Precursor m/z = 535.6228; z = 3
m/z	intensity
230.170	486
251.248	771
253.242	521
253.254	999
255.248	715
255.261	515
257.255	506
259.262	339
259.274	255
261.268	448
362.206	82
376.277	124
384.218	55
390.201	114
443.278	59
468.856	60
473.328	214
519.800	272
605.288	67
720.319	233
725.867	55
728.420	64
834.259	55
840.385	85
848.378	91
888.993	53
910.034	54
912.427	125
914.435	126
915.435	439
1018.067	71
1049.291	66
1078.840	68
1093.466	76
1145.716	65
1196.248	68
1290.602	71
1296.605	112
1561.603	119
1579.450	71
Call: [TMT6plex]-C[Carbamidomethyl]NTDQAGRPK[TMT6plex] [0.90]
Monoisotopic mass: 1603.8506 Da | Matched intensity: 17% | Bonds covered: 6 of 9 | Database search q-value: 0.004 | Taxon: Mytilus galloprovincialis | Observed mass: 1603.847 Da
Peaks accounted for: 230.170 (cleaved tag) | 362.206 (a1) | 376.277 (y1) | 390.201 (b1) | 443.278 (y6 2+) | 473.328 (y2) | 605.288 (b3) | 720.319 (b4) | 848.378 (b5)

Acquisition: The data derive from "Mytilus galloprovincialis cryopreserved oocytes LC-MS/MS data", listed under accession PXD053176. The sample analysed here came from Mytilus galloprovincialis. Recorded for this sample: material: oocytes; multiplexed conditions: seawater control, DMSO 1.5 M, ethylene glycol 1.5 M, each cryoprotectant with flash freezing or monitored slow freezing; fraction: 4. The digestion used trypsin. The instrument used was LTQ Orbitrap Elite.